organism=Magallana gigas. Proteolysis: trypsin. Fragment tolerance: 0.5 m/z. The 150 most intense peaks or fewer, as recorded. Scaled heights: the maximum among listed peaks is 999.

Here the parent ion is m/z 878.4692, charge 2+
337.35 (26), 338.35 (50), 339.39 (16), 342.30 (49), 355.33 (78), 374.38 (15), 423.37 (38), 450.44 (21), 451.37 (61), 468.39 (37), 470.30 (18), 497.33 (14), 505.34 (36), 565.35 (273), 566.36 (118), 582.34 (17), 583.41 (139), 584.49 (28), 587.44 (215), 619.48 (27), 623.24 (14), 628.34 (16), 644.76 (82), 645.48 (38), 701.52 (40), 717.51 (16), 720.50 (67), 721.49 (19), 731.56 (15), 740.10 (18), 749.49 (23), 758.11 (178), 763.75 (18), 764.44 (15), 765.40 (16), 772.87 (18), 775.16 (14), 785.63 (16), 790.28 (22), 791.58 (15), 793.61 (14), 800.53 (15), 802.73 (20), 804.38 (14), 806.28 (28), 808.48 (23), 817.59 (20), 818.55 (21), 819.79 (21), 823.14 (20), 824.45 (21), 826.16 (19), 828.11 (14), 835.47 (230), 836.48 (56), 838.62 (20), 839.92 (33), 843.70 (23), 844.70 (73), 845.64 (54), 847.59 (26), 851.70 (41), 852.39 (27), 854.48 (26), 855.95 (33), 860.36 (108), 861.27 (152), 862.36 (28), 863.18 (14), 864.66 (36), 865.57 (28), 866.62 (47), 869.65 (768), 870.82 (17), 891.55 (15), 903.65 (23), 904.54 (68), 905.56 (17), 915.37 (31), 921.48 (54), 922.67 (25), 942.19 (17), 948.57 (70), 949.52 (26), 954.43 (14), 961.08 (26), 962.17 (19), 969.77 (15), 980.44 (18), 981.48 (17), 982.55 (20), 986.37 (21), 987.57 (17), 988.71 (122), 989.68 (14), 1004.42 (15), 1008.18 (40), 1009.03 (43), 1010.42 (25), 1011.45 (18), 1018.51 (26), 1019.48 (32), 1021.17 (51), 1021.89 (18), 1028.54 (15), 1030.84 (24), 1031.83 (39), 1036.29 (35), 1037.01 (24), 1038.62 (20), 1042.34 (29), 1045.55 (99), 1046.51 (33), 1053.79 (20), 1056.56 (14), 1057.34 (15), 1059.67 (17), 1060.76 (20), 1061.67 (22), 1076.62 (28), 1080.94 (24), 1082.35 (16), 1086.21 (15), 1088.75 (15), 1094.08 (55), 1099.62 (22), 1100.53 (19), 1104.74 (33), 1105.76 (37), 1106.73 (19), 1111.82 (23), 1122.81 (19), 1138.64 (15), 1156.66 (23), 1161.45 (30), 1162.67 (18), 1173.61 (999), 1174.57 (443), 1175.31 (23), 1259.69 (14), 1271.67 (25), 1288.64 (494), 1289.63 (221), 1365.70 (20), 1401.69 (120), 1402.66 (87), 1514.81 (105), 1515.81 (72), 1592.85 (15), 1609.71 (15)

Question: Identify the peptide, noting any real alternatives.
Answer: {"QILIDPQIDTNMNLK": "99%"}

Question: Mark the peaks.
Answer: b3-H2O (337.35) | b3-NH3 (338.35) | b3 (355.33) | b4-H2O (450.44) | b4-NH3 (451.37) | b4 (468.39) | y4 (505.34) | b5-H2O (565.35) | b5 (583.41) | b5 M+1 (584.49) | y10 2+ (587.44) | y5 (619.48) | y11 2+ (644.76) | y6 (720.50) | y6 M+1 (721.49) | y13 2+ (758.11) | b7 (808.48) | y7 (835.47) | y7 M+1 (836.48) | p-H2O 2+ (869.65) | b8-H2O (903.65) | b8-NH3 (904.54) | b8-NH3 M+1 (905.56) | y8 (948.57) | y8 M+1 (949.52) | y9 (1076.62) | y10-NH3 (1156.66) | y10 (1173.61) | y10 M+1 (1174.57) | y11-NH3 (1271.67) | y11 (1288.64) | y11 M+1 (1289.63) | y12 (1401.69) | y12 M+1 (1402.66) | y13 (1514.81) | y13 M+1 (1515.81)

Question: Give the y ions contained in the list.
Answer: y4, y5, y6, y7, y8, y9, y10, y11, y12 and y13.

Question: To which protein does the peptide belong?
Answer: [Pyruvate dehydrogenase [acetyl-transferring]]-phosphatase 1, mitochondrial (CGI_10010416, K1R5T0), residues 415 to 429; it is shared, with other genes numbering 3.

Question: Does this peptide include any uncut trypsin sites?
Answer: Zero.

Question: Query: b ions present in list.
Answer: b3, b4, b5 and b7.